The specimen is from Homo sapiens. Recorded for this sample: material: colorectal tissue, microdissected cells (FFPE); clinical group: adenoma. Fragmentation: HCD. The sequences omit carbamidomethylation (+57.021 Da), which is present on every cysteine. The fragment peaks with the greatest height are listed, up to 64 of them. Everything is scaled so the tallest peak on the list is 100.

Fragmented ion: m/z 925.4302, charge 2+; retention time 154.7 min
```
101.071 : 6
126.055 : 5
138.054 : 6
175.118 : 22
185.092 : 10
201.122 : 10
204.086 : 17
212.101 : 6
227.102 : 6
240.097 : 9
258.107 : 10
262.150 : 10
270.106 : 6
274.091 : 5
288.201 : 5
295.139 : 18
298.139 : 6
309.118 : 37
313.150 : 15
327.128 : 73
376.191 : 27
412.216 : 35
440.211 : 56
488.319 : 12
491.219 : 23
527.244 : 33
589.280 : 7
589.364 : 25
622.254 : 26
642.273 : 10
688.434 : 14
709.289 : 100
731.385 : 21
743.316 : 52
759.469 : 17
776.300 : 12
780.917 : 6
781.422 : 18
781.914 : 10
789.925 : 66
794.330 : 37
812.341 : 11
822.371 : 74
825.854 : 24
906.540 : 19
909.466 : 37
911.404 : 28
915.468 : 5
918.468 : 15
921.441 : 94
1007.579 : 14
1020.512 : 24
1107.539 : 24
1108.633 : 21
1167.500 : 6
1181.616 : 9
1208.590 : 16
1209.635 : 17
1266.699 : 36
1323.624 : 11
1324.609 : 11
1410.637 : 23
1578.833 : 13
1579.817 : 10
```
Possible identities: {"[-17.0265]-QSQISDTSVVLSMDNSR": "very high"}
Modifications: cyclisation to pyroglutamate on the N-terminus; Molecular formula: C74H124N22O31S; Monoisotopic mass: 1848.8524 Da; Error: -3.5 ppm; Matched intensity: 58%
Peaks accounted for:
101.071 imm Q
175.118 y1
201.122 internal-IS
262.150 y2
309.118 b3-H2O
327.128 b3
376.191 y3
412.216 a4
440.211 b4
491.219 y4
527.244 b5
622.254 y5
642.273 b6
709.289 y6
743.316 b7
812.341 b8-H2O
822.371 y7
911.404 b9-H2O
921.441 y8
1020.512 y9
1107.539 y10
1208.590 y11
1323.624 y12
1410.637 y13